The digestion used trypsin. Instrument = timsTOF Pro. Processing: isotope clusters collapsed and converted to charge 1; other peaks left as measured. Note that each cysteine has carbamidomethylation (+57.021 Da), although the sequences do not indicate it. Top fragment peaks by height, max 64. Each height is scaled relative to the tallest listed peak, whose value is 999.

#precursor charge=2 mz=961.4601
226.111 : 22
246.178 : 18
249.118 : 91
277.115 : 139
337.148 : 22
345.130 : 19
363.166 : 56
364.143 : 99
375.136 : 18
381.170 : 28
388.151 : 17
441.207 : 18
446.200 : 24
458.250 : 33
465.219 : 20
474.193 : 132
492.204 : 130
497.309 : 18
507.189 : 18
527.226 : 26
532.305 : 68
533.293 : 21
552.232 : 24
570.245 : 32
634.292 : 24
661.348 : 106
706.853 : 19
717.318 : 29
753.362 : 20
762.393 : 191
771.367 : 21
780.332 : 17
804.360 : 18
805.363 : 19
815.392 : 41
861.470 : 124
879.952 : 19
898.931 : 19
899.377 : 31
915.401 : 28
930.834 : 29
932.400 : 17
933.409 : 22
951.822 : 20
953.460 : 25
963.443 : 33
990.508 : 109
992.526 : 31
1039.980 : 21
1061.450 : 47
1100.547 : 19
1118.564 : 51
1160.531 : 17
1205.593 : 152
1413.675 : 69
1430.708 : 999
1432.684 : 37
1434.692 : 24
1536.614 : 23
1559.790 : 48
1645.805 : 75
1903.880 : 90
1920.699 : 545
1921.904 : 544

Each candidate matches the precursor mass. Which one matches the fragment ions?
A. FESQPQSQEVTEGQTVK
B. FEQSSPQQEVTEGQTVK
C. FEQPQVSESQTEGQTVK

A
Number of matched b and y ions: 18 for A, 15 for B and 7 for C.

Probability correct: 0.99
Fragment matches: 246.178 is y2; 532.305 is y5; 661.348 is y6; 762.393 is y7; 861.470 is y8; 990.508 is y9; 1118.564 is y10; 1205.593 is y11; 1430.708 is y13; 1645.805 is y15; 277.115 is b2; 364.143 is b3; 492.204 is b4; 717.318 is b6; 804.360 is b7; 932.400 is b8; 1061.450 is b9; 1160.531 is b10; 458.250 is y4-NH3; 1100.547 is y10-H2O; 1413.675 is y13-NH3; 706.853 is y13-H2O^2+; 771.367 is y14-NH3^2+; 474.193 is b4-H2O; 915.401 is b8-NH3; 249.118 is a2; 1921.904 is prec; 441.207 is internal-SQPQ; 570.245 is internal-PQSQE